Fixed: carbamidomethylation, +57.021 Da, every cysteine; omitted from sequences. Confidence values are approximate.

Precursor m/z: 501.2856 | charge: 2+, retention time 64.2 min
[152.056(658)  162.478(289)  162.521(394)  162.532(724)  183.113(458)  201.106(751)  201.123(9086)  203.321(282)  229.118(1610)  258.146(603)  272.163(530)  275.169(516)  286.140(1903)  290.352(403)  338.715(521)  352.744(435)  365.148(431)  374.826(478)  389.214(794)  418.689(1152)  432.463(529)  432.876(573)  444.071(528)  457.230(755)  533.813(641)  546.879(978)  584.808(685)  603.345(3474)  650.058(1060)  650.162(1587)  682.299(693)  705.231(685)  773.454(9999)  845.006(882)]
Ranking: {"DLGLTLNQK": 0.99}
PTMs: none; Elemental formula: C43H76N12O15; Theoretical neutral mass: 1000.5553 Da; Share of listed intensity explained: 63%; Cleavages seen: 5 of 8; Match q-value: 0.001; Order not fixed by the main ion series: D1-L2, T5-L6, Q8-K9
What each peak is: 275.17 -> y2 +QK, 389.21 -> y3 +N, 603.35 -> y5 +TL, 773.45 -> y7 +GL, 229.12 -> b2 +DL, 286.14 -> b3 +G, 201.12 -> a2, 258.15 -> a3, 272.16 -> GLT internal

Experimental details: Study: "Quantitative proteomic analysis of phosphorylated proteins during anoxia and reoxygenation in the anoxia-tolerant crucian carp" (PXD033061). Sample species: Carassius carassius. Conditions of this sample: material: brain; extract: phosphopeptides (TiO2 enrichment). Digested with trypsin. The instrument was Q Exactive.